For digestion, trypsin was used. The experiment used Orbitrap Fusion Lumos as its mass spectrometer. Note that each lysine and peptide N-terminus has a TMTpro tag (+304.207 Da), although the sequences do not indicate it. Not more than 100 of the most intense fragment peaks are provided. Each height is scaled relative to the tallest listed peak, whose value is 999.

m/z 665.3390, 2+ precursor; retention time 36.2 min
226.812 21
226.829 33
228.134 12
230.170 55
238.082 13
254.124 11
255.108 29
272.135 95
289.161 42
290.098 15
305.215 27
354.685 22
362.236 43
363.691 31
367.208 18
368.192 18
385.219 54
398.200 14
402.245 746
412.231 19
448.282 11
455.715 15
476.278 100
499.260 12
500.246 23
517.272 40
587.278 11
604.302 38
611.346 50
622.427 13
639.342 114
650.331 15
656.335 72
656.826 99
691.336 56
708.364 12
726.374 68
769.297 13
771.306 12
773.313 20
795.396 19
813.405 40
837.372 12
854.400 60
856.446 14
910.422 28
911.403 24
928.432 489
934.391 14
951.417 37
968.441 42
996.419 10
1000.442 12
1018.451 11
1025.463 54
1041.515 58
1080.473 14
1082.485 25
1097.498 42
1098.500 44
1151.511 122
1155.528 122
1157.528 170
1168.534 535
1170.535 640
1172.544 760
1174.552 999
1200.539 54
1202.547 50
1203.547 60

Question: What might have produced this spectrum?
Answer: GNYSSDLNR, 0.99

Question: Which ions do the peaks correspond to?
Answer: 272.135 y2-17, 289.161 y2, 290.098 int(SSD), 305.215 cleaved tag, 362.236 b1, 385.219 y3-17, 402.245 y3, 448.282 a2, 476.278 b2, 499.260 y4-18, 500.246 y4-17, 517.272 y4, 587.278 y5-17, 604.302 y5, 611.346 a3, 639.342 b3, 656.335 precursor-18^2, 656.826 precursor-17^2, 691.336 y6, 708.364 b4-18, 726.374 b4, 795.396 b5-18, 813.405 b5, 837.372 y7-17, 854.400 y7, 910.422 b6-18, 911.403 b6-17, 928.432 b6, 951.417 y8-17, 968.441 y8, 1041.515 b7

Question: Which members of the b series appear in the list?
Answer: b1, b2, b3, b4, b5, b6 and b7.

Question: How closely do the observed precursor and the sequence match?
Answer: The mass error is -0.8 ppm, as the calculated m/z is 665.3395.